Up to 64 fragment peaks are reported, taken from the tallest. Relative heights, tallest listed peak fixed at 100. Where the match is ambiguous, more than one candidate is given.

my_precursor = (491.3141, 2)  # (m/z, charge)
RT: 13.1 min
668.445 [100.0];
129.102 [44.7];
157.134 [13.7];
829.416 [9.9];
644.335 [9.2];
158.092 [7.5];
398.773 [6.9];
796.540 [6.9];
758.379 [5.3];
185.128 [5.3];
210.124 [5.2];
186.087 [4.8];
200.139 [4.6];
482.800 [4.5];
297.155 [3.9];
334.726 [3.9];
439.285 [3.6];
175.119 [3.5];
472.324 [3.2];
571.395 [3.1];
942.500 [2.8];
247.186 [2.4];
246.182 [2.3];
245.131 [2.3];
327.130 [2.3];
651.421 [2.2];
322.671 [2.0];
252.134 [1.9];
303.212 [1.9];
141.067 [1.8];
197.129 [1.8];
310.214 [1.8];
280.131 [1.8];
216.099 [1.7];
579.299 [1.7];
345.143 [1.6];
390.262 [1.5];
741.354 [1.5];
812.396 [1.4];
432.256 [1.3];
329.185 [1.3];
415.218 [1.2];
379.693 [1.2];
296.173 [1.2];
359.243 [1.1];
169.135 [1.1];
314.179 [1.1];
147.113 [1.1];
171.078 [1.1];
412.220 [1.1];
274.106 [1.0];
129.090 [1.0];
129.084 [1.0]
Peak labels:
175.119 y1
359.243 y3
472.324 y4
571.395 y5
668.445 y6
334.726 y6²⁺
796.540 y7
398.773 y7²⁺
186.087 b2
314.179 b3
651.421 y6-NH3
390.262 y7-NH3²⁺
296.173 b3-H2O
297.155 b3-NH3
158.092 a2
482.800 p-NH3²⁺
169.135 PV-CO internal
197.129 PV internal
200.139 AK internal
310.214 PVL internal
Peptide: NAKPVLLAR, 99%
Modified residues: none
Theoretical neutral mass: 980.6131 Da
Precursor error: +0.6 ppm
Cleavages seen: 6 of 8
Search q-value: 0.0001
Protein match: Sel1 domain protein repeat-containing protein (Amuc_2163, B2UPU2)
Protein's organism: Akkermansia muciniphila
Neutral mass: 980.614 Da
Residues whose order the peaks leave open: N1-A2, L7-A8
Another precursor seems to contribute: ALESGAIANPDEKR/3 at m/z 490.92, with b2 185.128, y2 303.212, y3 432.256, y5 644.335, y6 758.379, y7 829.416, y8 942.500

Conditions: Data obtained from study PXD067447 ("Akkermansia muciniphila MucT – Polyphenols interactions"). Organism of origin: Akkermansia muciniphila ATCC BAA-835. Sample details: strain: MucT (ATCC BAA-835); material: cells; medium: basal medium; treatment: vehicle control; time: 12 h. Digestion was done with trypsin. Instrument and fragmentation method: Orbitrap Exploris 480, HCD.